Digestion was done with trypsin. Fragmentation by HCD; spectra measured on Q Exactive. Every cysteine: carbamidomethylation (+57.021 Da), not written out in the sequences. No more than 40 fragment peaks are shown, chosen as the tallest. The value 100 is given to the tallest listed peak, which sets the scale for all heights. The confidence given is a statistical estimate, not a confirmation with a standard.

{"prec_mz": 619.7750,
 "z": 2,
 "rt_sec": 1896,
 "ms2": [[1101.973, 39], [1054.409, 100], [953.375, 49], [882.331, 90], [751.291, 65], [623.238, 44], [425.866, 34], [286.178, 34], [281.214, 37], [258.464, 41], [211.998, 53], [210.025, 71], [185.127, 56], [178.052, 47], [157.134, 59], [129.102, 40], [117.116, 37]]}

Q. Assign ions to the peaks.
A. 623.238 = y4, 751.291 = y5 +Q, 882.331 = y6 +M, 953.375 = y7 +A, 1054.409 = y8 +T, 185.127 = b2 +AL, 286.178 = b3 +T, 157.134 = a2

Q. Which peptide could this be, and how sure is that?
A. ALTAMQCCQR
Match confidence: 0.99

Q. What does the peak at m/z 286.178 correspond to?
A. m/z 286.178: b3, the first 3 residues (ALT), charge 1+.

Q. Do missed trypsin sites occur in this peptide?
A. No site was missed.